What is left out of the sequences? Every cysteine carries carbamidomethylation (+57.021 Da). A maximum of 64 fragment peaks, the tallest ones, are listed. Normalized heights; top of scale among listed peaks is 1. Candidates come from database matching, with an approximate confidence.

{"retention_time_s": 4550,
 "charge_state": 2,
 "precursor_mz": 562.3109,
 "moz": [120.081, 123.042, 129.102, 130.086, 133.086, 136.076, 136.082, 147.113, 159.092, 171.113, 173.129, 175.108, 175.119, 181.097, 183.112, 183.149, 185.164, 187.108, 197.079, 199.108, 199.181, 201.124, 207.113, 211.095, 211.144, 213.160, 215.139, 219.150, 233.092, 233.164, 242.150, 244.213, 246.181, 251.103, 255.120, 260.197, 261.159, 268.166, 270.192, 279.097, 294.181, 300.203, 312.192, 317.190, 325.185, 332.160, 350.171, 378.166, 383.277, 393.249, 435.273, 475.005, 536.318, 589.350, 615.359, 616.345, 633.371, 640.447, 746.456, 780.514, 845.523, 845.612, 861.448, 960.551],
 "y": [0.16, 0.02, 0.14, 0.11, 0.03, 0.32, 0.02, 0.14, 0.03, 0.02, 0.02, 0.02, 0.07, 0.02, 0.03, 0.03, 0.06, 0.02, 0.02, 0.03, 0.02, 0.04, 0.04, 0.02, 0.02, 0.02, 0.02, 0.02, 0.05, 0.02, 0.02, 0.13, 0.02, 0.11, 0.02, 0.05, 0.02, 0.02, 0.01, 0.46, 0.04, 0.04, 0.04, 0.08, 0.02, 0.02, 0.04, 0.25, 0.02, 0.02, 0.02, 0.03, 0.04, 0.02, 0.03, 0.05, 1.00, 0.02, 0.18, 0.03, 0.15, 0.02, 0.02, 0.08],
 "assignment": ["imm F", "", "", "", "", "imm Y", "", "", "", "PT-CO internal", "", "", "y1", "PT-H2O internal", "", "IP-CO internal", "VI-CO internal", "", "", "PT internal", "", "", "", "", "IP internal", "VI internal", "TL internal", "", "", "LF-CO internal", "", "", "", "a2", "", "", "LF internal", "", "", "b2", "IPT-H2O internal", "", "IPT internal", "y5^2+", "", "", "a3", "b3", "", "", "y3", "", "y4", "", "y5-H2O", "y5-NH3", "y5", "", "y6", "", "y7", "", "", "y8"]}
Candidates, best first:
* YDVIPTLFR | 0.99
Modified residues: none | Error: -0.1 ppm | Matched intensity: 72% | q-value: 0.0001 | Protein: Nuclear transport receptor, putative (EHI_166900, C4LY94) | Taxon: Entamoeba histolytica | Precursor neutral mass: 1122.607 Da | Residues the ladder does not order: L7-F8

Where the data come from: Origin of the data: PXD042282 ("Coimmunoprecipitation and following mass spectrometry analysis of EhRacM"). Biological source: Entamoeba histolytica HM-1:IMSS. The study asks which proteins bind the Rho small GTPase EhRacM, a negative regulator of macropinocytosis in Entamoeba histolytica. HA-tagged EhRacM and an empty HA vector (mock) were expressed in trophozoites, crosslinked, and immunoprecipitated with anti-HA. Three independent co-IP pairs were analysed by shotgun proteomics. Protein cleavage by trypsin. Recorded on Orbitrap Fusion Lumos.